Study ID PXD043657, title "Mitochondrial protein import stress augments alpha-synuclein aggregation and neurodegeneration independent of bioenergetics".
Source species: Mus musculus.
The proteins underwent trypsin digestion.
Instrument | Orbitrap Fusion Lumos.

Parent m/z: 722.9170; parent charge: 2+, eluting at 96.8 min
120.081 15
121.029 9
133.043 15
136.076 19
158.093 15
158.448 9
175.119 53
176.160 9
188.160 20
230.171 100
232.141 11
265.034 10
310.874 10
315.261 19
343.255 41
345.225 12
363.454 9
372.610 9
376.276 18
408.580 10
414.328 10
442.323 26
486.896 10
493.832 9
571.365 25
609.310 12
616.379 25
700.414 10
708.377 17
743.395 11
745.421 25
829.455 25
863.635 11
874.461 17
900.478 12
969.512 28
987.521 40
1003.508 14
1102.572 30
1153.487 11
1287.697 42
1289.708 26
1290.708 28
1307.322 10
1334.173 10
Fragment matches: 175.119 [y1 +R], 232.141 [y2 +G], 345.225 [y3 +L], 616.379 [y6 +ASI], 745.421 [y7 +E], 874.461 [y8 +E], 1003.508 [y9 +E], 1102.572 [y10 +V], 343.255 [b1 +(+229.16)-L], 442.323 [b2 +V], 571.365 [b3 +E], 700.414 [b4 +E], 829.455 [b5 +E], 987.521 [b7 +AS], 158.093 [y1-NH3], 969.512 [b7-H2O], 315.261 [a1], 414.328 [a2], 230.171 [whole tag]
Peptide candidates:
1. (+229.16)-LVEEEASILGR, probability 99%
PTMs: a TMT 6/10/11-plex tag on the N-terminus
Elemental formula: C60[13C]4H110N15[15N]O21
Mass error: +4.0 ppm
Matched intensity: 58%
Bonds covered: 9 of 10
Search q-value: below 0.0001
From protein: Microtubule cross-linking factor 1 (Mtcl1, Q3UHU5)
Protein's organism: Mus musculus
Order not fixed by the main ion series: A6-S7